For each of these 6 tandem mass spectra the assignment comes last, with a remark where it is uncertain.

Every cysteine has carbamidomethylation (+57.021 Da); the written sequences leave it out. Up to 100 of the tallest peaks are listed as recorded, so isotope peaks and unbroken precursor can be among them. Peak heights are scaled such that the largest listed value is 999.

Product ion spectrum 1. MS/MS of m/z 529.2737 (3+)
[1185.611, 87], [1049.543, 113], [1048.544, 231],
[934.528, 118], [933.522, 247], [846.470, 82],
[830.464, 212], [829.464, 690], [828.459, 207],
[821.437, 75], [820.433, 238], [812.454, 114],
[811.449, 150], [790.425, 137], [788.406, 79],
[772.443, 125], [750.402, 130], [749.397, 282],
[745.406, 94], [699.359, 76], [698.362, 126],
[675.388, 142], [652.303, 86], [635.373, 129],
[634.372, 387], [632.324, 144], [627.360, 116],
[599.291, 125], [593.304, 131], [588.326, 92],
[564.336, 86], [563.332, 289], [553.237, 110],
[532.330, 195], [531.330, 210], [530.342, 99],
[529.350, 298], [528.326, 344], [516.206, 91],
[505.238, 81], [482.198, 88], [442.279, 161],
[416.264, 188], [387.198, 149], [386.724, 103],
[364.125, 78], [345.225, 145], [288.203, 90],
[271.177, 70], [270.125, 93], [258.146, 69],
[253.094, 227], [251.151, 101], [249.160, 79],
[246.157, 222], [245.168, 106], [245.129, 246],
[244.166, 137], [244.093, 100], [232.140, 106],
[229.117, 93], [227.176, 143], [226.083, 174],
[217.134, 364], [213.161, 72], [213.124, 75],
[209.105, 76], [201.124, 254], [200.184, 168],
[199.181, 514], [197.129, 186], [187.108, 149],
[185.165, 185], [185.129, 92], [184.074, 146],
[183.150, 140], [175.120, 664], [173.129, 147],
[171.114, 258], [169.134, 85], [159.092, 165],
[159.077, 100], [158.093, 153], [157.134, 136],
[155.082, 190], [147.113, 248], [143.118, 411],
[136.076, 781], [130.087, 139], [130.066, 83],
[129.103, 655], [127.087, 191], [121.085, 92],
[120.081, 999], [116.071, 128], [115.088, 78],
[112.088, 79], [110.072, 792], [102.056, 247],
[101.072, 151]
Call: VATQHDLADAFQLR with an M+1 precursor 0.98
PTMs: none
Molecular formula: C69H109N21O22
Calculated monoisotopic mass: 1583.8056 Da
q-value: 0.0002
Ion assignments: imm(Q) 101.072 | imm(H) 110.072 | imm(R-17) 112.088 | imm(F) 120.081 | imm(F) 13C 121.085 | a2 143.118 | y1-17 158.093 | b2 171.114 | y1 175.120 | a3 244.166 | y2-17 271.177 | y2 288.203 | y3 416.264 | int TQHD 482.198 | y4 563.332 | y4 13C 564.336 | y10^2 593.304 | y5 634.372 | y5 13C 635.373 | b6 652.303 | y6 749.397 | y6 13C 750.402 | y7 820.433 | y7 13C 821.437 | y8 933.522 | y8 13C 934.528 | y9 1048.544 | y9 13C 1049.543 | y10 1185.611

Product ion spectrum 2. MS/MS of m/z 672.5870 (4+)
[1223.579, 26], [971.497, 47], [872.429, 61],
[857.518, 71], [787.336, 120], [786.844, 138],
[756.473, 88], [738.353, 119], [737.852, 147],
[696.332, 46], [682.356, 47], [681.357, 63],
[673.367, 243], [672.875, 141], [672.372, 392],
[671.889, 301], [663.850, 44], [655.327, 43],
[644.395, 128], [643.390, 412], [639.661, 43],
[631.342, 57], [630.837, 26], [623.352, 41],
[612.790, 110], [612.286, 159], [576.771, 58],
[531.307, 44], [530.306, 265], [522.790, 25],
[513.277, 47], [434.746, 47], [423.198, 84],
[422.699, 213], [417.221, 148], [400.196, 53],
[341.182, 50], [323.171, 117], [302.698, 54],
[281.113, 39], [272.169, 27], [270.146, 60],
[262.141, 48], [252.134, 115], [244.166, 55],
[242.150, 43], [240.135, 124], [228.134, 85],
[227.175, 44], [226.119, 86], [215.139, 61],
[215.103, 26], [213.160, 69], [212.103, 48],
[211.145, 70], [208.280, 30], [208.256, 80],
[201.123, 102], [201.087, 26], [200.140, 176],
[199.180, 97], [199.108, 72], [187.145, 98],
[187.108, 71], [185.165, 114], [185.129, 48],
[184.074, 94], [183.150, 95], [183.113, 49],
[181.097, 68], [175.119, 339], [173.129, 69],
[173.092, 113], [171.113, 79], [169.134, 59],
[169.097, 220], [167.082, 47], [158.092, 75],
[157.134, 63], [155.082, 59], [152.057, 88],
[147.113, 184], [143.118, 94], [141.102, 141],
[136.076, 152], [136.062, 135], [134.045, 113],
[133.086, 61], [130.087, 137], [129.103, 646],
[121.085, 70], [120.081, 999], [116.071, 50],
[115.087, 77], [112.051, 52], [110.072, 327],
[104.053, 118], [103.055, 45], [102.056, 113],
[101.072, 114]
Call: NIQASHHHS(ph)ASAPATPAATIILNQR with an M+1 precursor 0.35 or NIQAS(ph)HHHSASAPATPAATIILNQR with an M+1 precursor 0.30 or NIQASHHHSAS(ph)APATPAATIILNQR with an M+1 precursor 0.25
Same sequence; the site is what is uncertain.
Ion assignments, taking the likeliest candidate: imm(Q) 101.072 | imm(H) 110.072 | y1-17 158.092 | y1 175.119 | a2 200.140 | b2 228.134 | int APA 240.135 | int PAT-18 252.134 | int PAT 270.146 | int APAT 341.182 | y3-17 400.196 | y3 417.221 | y4-17 513.277 | y4 530.306 | y4 13C 531.307 | b11-98^2 576.771 | b12-98^2 612.286 | b12-98^2 13C 612.790 | y5 643.390 | y5 13C 644.395 | b14-98^2 696.332 | y6 756.473 | b15-18^2 786.844 | b15-17^2 787.336 | y7 857.518 | b12-98 1223.579

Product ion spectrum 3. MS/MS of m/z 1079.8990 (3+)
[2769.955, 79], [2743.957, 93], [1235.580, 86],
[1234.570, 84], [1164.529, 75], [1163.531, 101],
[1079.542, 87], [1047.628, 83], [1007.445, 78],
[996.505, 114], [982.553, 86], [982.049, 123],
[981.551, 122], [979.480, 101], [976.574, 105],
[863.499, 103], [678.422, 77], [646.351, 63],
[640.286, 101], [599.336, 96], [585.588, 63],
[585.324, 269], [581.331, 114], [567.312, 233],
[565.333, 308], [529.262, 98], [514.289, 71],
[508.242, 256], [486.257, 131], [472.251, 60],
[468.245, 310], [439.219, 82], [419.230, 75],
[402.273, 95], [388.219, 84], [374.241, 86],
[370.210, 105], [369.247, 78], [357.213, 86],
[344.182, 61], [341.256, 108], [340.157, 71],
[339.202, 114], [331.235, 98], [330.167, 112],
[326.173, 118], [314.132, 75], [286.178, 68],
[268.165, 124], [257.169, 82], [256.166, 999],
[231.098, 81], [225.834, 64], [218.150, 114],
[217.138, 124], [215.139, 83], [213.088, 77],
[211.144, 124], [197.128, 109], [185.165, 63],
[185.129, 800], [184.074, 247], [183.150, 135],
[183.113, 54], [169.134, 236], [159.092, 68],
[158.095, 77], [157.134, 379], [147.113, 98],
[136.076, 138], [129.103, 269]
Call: LAAITEVPTDSKEWYGVAEQAINAIYAIAK with an M+2 precursor 0.75 or LAAITEVPTDSKEWYGVAEQ(deam)AINAIYAIAK with an M+1 precursor 0.10
Either deamidation, or the instrument picked a heavier isotope.
Ion assignments, taking the likeliest candidate: y1-18 129.103 | imm(Y) 136.076 | y1 147.113 | a2 157.134 | imm(W) 159.092 | int VP-28 169.134 | b2 185.129 | int VP 197.128 | int TE-18 213.088 | int IT 215.139 | y2 218.150 | int TE 231.098 | b3 256.166 | b3 13C 257.169 | int AIT-18 268.165 | int AIT 286.178 | int EVP 326.173 | int TEV 330.167 | y3 331.235 | a4 341.256 | int ITE 344.182 | int AAIT 357.213 | b4 369.247 | int AINA 370.210 | y4 402.273 | int AIYA 419.230 | int PTDSK 529.262 | y5 565.333 | b6-18 581.331 | b6 599.336 | y6 678.422 | y8 863.499 | y9 976.574 | y18-18^2 996.505 | y10 1047.628

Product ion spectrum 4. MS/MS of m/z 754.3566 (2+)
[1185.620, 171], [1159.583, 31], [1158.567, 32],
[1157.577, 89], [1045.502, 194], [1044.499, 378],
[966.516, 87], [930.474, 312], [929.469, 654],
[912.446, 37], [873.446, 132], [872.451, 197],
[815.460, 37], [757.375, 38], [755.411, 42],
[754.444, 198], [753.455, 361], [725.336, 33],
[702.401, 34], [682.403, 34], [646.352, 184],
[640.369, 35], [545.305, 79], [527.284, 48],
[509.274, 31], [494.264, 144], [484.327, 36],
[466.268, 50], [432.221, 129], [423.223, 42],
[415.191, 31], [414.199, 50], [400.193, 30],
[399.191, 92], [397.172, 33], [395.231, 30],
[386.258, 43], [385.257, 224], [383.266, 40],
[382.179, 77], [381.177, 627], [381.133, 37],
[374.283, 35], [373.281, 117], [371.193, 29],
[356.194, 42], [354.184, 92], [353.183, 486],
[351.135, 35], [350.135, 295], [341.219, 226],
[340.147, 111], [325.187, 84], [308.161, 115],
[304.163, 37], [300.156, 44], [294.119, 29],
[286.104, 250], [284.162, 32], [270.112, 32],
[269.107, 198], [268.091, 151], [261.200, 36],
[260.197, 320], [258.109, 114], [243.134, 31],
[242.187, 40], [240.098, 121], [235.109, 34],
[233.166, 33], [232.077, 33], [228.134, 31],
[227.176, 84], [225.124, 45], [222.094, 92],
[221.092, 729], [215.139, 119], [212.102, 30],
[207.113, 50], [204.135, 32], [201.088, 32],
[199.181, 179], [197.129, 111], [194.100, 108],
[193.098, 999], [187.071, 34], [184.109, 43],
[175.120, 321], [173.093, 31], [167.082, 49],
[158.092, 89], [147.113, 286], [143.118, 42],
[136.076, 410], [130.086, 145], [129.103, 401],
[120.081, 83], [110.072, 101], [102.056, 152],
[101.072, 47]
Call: GYEIDGPETIQER with an M+1 precursor 0.99
PTMs: none
Molecular formula: C64H99N17O25
Calculated monoisotopic mass: 1505.6998 Da
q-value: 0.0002
Ion assignments: imm(Q) 101.072 | imm(E) 102.056 | imm(Y) 136.076 | y1-17 158.092 | y1 175.120 | a2 193.098 | a2 13C 194.100 | int TI-18 197.129 | int TI 215.139 | b2 221.092 | b2 13C 222.094 | int EI-18 225.124 | int QE-18 240.098 | int EI 243.134 | int QE 258.109 | y2 304.163 | b3 350.135 | b3 13C 351.135 | int IQE-18 353.183 | int IQE-18 13C 354.184 | int IQE 371.193 | y3-17 415.191 | y3 432.221 | y4 545.305 | y5 646.352 | y7 872.451 | y8-17 912.446 | y8 929.469 | y8 13C 930.474 | y9 1044.499 | y9 13C 1045.502 | y10 1157.577

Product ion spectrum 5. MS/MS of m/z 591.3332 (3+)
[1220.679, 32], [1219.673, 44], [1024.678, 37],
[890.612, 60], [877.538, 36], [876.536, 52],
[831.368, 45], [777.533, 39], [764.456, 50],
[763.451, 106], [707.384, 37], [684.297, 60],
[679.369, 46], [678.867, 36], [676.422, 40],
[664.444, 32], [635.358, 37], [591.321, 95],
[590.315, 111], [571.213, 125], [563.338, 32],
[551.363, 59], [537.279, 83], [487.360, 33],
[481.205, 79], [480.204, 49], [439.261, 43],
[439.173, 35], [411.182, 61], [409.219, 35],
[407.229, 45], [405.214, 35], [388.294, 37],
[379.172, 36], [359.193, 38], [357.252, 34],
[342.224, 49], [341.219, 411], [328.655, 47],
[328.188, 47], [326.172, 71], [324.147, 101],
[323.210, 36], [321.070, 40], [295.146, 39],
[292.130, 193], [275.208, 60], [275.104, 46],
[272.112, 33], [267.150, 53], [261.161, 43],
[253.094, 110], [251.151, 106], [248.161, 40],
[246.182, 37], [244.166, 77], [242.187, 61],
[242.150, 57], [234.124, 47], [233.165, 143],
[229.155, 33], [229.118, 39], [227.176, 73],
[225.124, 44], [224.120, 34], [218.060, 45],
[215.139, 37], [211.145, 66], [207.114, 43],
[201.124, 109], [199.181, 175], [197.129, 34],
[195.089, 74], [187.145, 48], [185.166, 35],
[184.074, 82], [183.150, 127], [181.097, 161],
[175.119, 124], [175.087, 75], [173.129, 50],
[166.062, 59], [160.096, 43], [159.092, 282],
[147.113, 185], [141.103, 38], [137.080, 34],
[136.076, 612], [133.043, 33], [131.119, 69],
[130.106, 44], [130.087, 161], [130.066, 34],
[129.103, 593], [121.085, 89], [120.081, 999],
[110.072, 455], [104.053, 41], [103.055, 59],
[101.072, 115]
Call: LLWHDLDLSIRPYK with an M+3 precursor 0.99
PTMs: none
Molecular formula: C84H129N21O21
Calculated monoisotopic mass: 1767.9672 Da
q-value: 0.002
Ion assignments: imm(H) 110.072 | y1-18 129.103 | y1-17 130.087 | y1-18 13C 130.106 | imm(Y) 136.076 | imm(Y) 13C 137.080 | y1 147.113 | imm(W) 159.092 | imm(W) 13C 160.096 | a2 199.181 | b2 227.176 | y3 407.229 | int WHD 439.173 | int HDLD 481.205 | y4 563.338 | y5 676.422 | y11^2 678.867 | y11^2 13C 679.369 | y6 763.451 | y6 13C 764.456 | y7 876.536 | y7 13C 877.538 | y10 1219.673 | y10 13C 1220.679

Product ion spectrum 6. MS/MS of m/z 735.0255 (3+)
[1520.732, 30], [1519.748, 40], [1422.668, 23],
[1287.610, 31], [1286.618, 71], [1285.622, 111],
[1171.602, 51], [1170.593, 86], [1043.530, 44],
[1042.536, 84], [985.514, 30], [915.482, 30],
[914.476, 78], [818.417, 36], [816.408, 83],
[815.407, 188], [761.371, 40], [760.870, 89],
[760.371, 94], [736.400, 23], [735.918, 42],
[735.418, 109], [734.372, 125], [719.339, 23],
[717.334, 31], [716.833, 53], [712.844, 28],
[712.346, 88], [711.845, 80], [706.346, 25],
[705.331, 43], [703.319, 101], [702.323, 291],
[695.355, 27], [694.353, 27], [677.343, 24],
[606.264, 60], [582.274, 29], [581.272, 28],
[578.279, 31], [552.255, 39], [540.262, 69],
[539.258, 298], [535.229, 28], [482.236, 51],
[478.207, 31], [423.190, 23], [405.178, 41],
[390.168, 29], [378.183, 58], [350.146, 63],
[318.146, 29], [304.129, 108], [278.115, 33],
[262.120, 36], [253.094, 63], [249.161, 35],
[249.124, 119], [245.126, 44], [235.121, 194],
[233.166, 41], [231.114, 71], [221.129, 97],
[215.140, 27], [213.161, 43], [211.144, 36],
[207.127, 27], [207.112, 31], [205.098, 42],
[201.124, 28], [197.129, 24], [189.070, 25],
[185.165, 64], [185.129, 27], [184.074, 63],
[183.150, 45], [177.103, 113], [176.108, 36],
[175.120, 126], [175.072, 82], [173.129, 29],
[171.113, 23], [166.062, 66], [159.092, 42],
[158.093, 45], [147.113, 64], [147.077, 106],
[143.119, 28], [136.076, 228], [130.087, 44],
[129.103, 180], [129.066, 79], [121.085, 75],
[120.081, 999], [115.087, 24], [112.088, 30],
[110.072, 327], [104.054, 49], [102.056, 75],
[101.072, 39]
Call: SSFTFLPHDQGAVLYGGYSR with an M+1 precursor 0.99
PTMs: none
Molecular formula: C101H144N26O30
Calculated monoisotopic mass: 2201.0542 Da
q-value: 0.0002
Ion assignments: imm(Q) 101.072 | imm(H) 110.072 | imm(R-17) 112.088 | imm(F) 120.081 | imm(F) 13C 121.085 | int GA 129.066 | imm(Y) 136.076 | int AV-28 143.119 | a2 147.077 | y1-17 158.093 | int AV 171.113 | b2 175.072 | y1 175.120 | int LP-28 183.150 | int VL-28 185.165 | int PH-28 207.127 | int LP 211.144 | int VL 213.161 | int FT-28 221.129 | int FT-18 231.114 | int PH 235.121 | y2-17 245.126 | int FT 249.124 | int HD 253.094 | int YGG 278.115 | b3-18 304.129 | int PHD 350.146 | b4-18 405.178 | b4 423.190 | int PHDQ 478.207 | y4 482.236 | int PHDQG 535.229 | y5 539.258 | y5 13C 540.262 | int PHDQGA 606.264 | y6 702.323 | y13^2 711.845 | y13^2 13C 712.346 | y13^2 13C2 712.844 | y14^2 760.371 | y14^2 13C 760.870 | y14^2 13C2 761.371 | y7 815.407 | y7 13C 816.408 | y8 914.476 | y8 13C 915.482 | y9 985.514 | y10 1042.536 | y10 13C 1043.530 | y11 1170.593 | y11 13C 1171.602 | y12 1285.622 | y12 13C 1286.618 | y14 1519.748

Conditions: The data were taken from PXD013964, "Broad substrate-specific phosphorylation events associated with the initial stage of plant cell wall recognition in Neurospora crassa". The sample under study is from Neurospora crassa. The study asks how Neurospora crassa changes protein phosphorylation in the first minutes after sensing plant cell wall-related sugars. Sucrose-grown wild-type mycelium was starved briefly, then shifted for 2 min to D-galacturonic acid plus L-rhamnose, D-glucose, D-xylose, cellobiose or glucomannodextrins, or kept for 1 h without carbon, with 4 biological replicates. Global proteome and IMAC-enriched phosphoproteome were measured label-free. Proteins were cut into peptides with trypsin. Source instrument: Q Exactive.